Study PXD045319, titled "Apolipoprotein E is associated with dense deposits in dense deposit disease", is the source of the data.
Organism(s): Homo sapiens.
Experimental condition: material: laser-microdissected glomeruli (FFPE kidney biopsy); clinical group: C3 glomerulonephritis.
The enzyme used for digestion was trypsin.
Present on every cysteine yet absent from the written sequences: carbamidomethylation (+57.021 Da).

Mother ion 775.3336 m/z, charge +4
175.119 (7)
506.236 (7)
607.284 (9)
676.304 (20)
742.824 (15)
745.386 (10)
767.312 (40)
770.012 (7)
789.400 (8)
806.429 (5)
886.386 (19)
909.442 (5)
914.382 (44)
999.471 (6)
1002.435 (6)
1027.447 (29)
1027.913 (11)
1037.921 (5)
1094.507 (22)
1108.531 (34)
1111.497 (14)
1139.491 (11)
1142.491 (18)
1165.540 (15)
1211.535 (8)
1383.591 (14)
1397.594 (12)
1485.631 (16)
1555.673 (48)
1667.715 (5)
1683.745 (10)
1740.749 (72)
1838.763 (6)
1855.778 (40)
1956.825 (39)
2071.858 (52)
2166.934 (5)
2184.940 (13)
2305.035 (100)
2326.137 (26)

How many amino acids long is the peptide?
Length: 27 residues.

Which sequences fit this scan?
RFSDTCFLDTDGQATCDACAPGYTGRR
Conf.: 99%
Alternatives: n/a

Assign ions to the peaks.
* 175.119 = y1
* 506.236 = b4
* 607.284 = b5
* 742.824 = y13^2+
* 767.312 = b6
* 789.400 = y7-NH3
* 806.429 = y7
* 886.386 = a7
* 914.382 = b7
* 1027.913 = y19-NH3^2+
* 1108.531 = y10
* 1142.491 = b9
* 1383.591 = y12
* 1555.673 = y14
* 1683.745 = y15
* 1740.749 = y16
* 1838.763 = y17-NH3
* 1855.778 = y17
* 1956.825 = y18
* 2071.858 = y19
* 2166.934 = y20-H2O
* 2184.940 = y20

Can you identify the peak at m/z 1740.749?
At m/z 1740.749: y16, corresponding to the last 16 residues (GQATCDACAPGYTGRR), charge 1+.

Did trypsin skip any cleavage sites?
2 missed: after R1 and R26.

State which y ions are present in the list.
y1, y7, y10, y12, y13, y14, y15, y16, y17, y18, y19 and y20.